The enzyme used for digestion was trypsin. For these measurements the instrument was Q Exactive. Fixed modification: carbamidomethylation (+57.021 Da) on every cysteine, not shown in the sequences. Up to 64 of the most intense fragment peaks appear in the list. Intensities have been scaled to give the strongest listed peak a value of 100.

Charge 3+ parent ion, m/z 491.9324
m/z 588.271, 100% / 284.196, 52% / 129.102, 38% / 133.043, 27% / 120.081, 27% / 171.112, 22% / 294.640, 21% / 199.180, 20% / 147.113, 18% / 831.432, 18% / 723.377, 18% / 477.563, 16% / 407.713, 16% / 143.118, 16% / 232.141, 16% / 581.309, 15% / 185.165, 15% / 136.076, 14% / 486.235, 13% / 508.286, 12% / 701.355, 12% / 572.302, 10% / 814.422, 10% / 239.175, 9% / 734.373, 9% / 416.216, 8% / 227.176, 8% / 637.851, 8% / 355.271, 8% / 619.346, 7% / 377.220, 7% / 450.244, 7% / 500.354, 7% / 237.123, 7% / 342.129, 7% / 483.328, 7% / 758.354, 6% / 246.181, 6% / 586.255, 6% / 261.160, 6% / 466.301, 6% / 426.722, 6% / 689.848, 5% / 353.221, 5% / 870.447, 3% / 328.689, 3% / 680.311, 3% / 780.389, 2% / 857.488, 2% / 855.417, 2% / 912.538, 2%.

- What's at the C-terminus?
  Lysine, written K.

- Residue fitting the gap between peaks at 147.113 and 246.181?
  With a residue mass of 99.068, valine (V) matches the gap of 99.068.

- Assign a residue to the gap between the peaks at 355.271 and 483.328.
  Here the gap is 128.057, a match for glutamine (Q) with its residue mass of 128.059.

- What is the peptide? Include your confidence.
  KLLQCPDELMVK - confident, 99%

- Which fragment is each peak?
  129.10 -> y1-H2O; 133.04 -> imm. C(cam); 147.11 -> y1; 831.43 -> y7; 723.38 -> b6-NH3; 734.37 -> y6; 416.22 -> y7^2; 355.27 -> b3; 619.35 -> y5; 377.22 -> y3; 483.33 -> b4; 246.18 -> y2; 466.30 -> b4-NH3

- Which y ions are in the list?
  y1, y2, y3, y5, y6 and y7.

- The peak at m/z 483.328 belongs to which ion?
  What appears at m/z 483.328 is b4, namely the first 4 residues (KLLQ), charge 1+.